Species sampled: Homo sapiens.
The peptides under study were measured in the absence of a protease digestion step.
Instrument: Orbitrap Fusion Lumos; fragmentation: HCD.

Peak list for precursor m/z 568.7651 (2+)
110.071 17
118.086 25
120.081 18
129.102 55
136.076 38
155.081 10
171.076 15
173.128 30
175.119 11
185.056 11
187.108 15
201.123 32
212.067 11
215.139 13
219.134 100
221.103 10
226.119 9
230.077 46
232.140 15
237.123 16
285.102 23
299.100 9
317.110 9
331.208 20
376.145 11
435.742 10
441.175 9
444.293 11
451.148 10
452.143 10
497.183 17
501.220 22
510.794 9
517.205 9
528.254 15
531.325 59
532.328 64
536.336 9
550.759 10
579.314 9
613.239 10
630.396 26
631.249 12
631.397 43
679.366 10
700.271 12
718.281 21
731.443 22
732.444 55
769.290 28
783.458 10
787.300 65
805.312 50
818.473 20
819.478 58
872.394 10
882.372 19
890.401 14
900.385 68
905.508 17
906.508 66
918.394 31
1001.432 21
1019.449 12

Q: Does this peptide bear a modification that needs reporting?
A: No, there is none to report.

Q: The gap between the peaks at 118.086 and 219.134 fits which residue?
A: The distance between the peaks is 101.048, which fits the residue mass of threonine (T), 101.048.

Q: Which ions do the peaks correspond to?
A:
m/z 110.071: imm(H)
m/z 118.086: y1
m/z 136.076: imm(Y)
m/z 201.123: y2-H2O
m/z 219.134: y2
m/z 501.220: b9-H2O++
m/z 517.205: b4
m/z 613.239: b5-H2O
m/z 631.249: b5
m/z 700.271: b6-H2O
m/z 718.281: b6
m/z 787.300: b7-H2O
m/z 805.312: b7
m/z 890.401: a8
m/z 900.385: b8-H2O
m/z 918.394: b8
m/z 1001.432: b9-H2O
m/z 1019.449: b9

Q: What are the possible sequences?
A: ESYHNSSITV [secure, 99%]
Further peaks fit a co-eluting peptide: DNSSTVSIVGR/2 at m/z 567.79, with y1 175.119, b2 230.077, y2 232.140, b3 317.110, y3 331.208, y4 444.293, y5 531.325, y6 630.396, y7 731.443, y8 818.473, y9 905.508